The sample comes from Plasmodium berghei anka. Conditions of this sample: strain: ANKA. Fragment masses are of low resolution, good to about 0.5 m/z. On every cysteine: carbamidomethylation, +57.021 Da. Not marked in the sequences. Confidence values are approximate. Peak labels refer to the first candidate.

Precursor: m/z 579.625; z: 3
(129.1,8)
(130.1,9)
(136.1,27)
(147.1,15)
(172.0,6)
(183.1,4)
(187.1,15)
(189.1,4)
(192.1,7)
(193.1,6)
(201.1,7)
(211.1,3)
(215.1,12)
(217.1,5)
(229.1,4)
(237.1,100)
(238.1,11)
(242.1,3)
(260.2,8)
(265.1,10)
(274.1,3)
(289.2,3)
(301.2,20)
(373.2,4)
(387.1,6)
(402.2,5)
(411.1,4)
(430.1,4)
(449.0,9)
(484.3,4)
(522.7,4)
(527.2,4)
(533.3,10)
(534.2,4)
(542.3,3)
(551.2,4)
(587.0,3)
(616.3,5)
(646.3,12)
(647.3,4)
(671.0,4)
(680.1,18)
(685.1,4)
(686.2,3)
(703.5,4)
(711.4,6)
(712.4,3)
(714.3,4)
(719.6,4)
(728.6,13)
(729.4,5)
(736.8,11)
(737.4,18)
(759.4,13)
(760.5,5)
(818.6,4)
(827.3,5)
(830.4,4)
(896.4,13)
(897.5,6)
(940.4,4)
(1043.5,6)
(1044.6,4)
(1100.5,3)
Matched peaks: 129.1 -> y1-H2O+ | 130.1 -> y1-NH3+ | 136.1 -> Y immonium | 147.1 -> y1+ | 187.1 -> y3++ | 237.1 -> a2+ | 242.1 -> y2-H2O+ | 260.2 -> y2+ | 265.1 -> b2+ | 373.2 -> y3+ | 449.0 -> y7++ | 533.3 -> y4+ | 534.2 -> y4+ M+1 | 587.0 -> y9++ | 646.3 -> y5+ | 647.3 -> y5+ M+1 | 680.1 -> y11++ | 736.8 -> y12++ | 759.4 -> y6+ | 760.5 -> y6+ M+1 | 896.4 -> y7+ | 897.5 -> y7+ M+1 | 1043.5 -> y8+ | 1044.6 -> y8+ M+1
What it could be:
  TYNGEEFHLLCLLK (high)
Bond coverage: 11 of 13